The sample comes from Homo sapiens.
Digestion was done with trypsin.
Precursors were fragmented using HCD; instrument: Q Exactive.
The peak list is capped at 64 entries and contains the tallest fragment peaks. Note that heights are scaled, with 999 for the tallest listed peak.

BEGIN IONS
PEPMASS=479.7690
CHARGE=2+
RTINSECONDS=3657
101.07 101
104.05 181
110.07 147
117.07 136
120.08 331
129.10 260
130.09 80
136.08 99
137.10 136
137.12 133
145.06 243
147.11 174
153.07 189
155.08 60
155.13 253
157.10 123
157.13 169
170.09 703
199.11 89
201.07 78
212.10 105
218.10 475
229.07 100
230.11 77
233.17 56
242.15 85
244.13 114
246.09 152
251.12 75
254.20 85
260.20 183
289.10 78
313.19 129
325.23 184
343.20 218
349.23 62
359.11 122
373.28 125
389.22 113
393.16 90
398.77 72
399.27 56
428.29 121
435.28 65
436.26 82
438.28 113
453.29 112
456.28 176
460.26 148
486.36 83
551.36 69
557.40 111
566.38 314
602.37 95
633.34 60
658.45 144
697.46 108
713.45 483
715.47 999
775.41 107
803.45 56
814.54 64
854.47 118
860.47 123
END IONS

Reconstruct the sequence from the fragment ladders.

Taking the precursor at m/z 479.7690 with its charge of 2+, we get a neutral mass of 957.523 Da.

y series read C-terminus first; origin at water plus a proton (19.018):
y1 155.13: +136.11 = K(+8.01)
y2 254.20: +99.07 = V
y3 325.23: +71.03 = A
y4 453.29: +128.06 = Q
y5 566.38: +113.09 = L/I
y6 713.45: +147.07 = F
Delta mass, final y ion to intact peptide (MH+): 245.08 = a gap that fits M + N (order open)

Stepping through the b ions from the N-terminus, beginning from a proton (1.007):
b2 246.09: +245.08 = a gap that fits M + N (order open)
b3 393.16: +147.07 = F

Putting the steps together: [gap 245.08]FLQAVK[Label:13C(6)15N(2)]. This is not a full sequence. Mass does not tell L from I, so L stands for either.

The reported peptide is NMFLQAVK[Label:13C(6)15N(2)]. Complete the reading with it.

245.08 = NM (calculated 245.083)
Its calculated mass is 957.520 Da, and the precursor gives 957.523.

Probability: 0.99
Peak annotations:
- 713.45: y6
- 218.10: a2
- 120.08: imm(F)
- 566.38: y5
- 155.13: y1
- 325.23: y3
- 104.05: imm(M)
- 246.09: b2
- 460.26: int FLQA
- 137.12: y1-18
- 313.19: int LQA
- 389.22: int FLQ
- 453.29: y4
- 101.07: imm(Q)
- 229.07: b2-17
- 393.16: b3
- 254.20: y2
- 436.26: y4-17
- 435.28: y4-18